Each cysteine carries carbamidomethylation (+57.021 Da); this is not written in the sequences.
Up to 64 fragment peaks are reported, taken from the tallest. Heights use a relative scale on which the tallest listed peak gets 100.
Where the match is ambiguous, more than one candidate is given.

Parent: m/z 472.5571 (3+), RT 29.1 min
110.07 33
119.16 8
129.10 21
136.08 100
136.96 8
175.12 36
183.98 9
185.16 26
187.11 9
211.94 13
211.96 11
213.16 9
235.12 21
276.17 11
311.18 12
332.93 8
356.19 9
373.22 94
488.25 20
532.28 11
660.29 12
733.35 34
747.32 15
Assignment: YGPHTLSGDDPTR
Posterior probability: 99%
Modified residues: none; Formula: C60H90N18O22; Monoisotopic mass: 1414.6477 Da; Precursor mass error: +1.2 ppm; Bond coverage: 6 of 12; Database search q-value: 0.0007; Protein match: Pyruvate dehydrogenase E1 component subunit alpha (pdhA, A0A4U3MLI3); Protein positions: 271-283; Species: Enterococcus faecalis; Observed mass: 1414.649 Da; Order taken from the database: Y1-L6, G8-D9
Fragment annotation:
110.07 33 imm(H)
119.16 8 n/a
129.10 21 n/a
136.08 100 imm(Y)
136.96 8 n/a
175.12 36 y1
183.98 9 n/a
185.16 26 n/a
187.11 9 y3++
211.94 13 n/a
211.96 11 n/a
213.16 9 n/a
235.12 21 internal PH
276.17 11 y2
311.18 12 n/a
332.93 8 n/a
356.19 9 y3-NH3
373.22 94 y3
488.25 20 y4
532.28 11 n/a
660.29 12 y6
733.35 34 n/a
747.32 15 y7

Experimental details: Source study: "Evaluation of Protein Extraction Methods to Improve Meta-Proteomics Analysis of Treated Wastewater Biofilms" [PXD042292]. Protein cleavage by trypsin. Acquired on Q Exactive HF.